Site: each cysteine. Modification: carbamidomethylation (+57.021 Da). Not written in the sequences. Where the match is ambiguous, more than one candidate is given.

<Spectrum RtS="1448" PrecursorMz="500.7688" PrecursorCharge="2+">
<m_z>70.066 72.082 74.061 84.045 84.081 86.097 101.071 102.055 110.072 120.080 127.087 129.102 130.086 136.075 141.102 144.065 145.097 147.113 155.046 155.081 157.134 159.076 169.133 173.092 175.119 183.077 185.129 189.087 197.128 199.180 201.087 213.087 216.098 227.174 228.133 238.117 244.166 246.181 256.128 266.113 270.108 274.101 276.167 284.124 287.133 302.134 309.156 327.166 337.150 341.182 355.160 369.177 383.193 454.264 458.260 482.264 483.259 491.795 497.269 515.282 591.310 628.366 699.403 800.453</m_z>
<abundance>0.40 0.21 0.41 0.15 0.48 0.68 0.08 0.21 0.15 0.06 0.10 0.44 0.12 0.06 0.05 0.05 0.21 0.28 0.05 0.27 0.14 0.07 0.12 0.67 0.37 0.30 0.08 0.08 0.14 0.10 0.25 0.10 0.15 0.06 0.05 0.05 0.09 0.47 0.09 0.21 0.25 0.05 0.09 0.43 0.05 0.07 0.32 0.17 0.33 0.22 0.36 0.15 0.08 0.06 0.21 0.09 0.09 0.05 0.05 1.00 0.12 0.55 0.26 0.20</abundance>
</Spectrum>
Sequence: EATALGPDVK (99%)
Chemical formula: C43H73N11O16
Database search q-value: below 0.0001
Protein match: Thiol peroxidase (tpx, Q1CYA4)
Location: 74-83
Species: Myxococcus xanthus
Neutral mass: 999.523 Da
Annotation: 147.113 (y1) | 246.181 (y2) | 458.260 (y4) | 515.282 (y5) | 628.366 (y6) | 699.403 (y7) | 800.453 (y8) | 201.087 (b2) | 302.134 (b3) | 129.102 (y1-18) | 130.086 (y1-17) | 497.269 (y5-18) | 183.077 (b2-18) | 284.124 (b3-18) | 355.160 (b4-18) | 102.055 (a1) | 173.092 (a2) | 127.087 (internal GP-28) | 155.081 (internal GP) | 157.134 (internal AL-28) | 185.129 (internal AL) | 213.087 (internal PD) | 270.108 (internal GPD) | 369.177 (internal GPDV) | 383.193 (internal LGPD) | 70.066 (immonium P) | 72.082 (immonium V) | 74.061 (immonium T) | 84.045 (immonium E-18) | 84.081 (immonium K-17) | 86.097 (immonium L/I)

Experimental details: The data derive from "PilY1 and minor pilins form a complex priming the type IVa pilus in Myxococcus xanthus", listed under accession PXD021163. Sample from Myxococcus xanthus DK 1622. Experimental condition: strain: DK1622 derivative. enzyme=trypsin. Spectrometer: Q Exactive.